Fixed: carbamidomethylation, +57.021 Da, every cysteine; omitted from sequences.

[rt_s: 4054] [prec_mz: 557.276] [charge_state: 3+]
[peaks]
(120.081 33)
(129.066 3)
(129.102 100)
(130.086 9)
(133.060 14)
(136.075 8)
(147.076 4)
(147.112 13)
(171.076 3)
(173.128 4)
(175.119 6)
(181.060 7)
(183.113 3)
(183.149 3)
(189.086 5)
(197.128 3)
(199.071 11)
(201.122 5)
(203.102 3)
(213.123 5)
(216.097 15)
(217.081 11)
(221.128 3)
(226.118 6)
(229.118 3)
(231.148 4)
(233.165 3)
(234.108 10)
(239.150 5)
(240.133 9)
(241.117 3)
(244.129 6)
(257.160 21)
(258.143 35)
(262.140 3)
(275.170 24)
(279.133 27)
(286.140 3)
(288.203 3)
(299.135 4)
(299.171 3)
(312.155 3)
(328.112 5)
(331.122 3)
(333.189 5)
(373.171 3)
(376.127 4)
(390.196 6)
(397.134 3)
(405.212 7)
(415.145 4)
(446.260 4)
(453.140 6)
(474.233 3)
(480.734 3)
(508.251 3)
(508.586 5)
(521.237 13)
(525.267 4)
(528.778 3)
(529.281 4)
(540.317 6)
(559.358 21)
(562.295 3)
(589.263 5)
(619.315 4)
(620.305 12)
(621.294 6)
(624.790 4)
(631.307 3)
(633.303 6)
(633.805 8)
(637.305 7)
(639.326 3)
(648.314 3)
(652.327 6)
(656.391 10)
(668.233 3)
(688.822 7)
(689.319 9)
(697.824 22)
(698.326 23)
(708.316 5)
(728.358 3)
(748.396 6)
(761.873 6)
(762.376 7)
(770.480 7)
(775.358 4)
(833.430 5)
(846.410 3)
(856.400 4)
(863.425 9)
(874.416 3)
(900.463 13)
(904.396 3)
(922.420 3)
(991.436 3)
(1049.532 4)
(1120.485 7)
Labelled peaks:
y(1) +K: 147.11
y(2) +Q: 275.17
y(3) +D: 390.20
y(4) +M: 521.24
y(5) +V: 620.31
y(6) +K: 748.40
y(7) +D: 863.43
y(9) +SV: 1049.53
y(9)++: 525.27
y(11)++ +SE: 633.30
y(12)++ +E: 697.82
y(13)++ +K: 761.87
y(13)+++: 508.25
b(3) +FKE: 405.21
b(6) +SES: 708.32
b(8) +VD: 922.42
b(12)++: 698.33
y(1)-H2O: 129.10
y(1)-NH3: 130.09
y(2)-H2O: 257.16
y(2)-NH3: 258.14
y(3)-NH3: 373.17
y(11)-NH3++: 624.79
y(12)-H2O++: 688.82
b(4)-H2O: 474.23
b(8)-H2O: 904.40
b(12)-H2O++: 689.32
F immonium: 120.08
y(13)+++ 13C: 508.59
y(11)++ 13C: 633.81
y(13)++ 13C: 762.38
Sequence: FKESESVDKVMDQK
Chance of being right: 0.99
Elemental formula: C71H116N18O26S; Intensity explained: 52%; Bond coverage: 12 of 13; Taxon: Homo sapiens

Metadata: This one is from Homo sapiens. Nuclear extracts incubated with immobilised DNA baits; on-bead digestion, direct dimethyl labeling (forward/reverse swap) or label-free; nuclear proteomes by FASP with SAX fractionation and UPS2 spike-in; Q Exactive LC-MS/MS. Conditions of this sample: strain: K562; treatment: none (nuclear proteome); extract: nuclear extract, FASP digest; method: label-free, UPS2 spike-in. MS2 fragmentation method: HCD.